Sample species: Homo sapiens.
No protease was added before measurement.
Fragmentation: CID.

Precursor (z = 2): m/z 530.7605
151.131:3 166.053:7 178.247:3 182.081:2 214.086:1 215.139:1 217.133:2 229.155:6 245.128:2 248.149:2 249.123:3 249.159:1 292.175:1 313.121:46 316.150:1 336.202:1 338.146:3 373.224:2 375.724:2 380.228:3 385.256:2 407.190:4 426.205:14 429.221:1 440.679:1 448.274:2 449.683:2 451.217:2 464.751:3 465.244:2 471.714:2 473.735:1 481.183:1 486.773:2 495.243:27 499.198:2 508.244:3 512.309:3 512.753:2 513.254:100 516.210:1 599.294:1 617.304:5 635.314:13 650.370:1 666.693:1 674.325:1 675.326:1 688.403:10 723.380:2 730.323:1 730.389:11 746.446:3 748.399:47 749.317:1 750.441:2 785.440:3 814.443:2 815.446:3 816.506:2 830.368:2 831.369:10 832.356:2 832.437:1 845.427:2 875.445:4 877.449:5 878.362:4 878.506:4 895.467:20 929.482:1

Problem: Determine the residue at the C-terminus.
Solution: Methionine (M)

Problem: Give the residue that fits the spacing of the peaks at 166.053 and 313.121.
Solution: The step is 147.068; phenylalanine (F) has residue mass 147.068 and matches it.

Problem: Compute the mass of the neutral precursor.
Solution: In daltons, 1059.506, from (m/z − 1.00728) × 2.

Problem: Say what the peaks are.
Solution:
  166.053 y1 +M[Oxidation]
  313.121 y2 +F
  426.205 y3 +I
  723.380 y6 +PSI
  338.146 b3 +EHA
  635.314 b6 +PSI
  748.399 b7 +I
  895.467 b8 +F
  249.123 y2-CH4SO
  617.304 b6-H2O
  730.389 b7-H2O
  877.449 b8-H2O

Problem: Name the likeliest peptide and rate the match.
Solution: EHAPSIIFM[Oxidation]
Certainty: 99%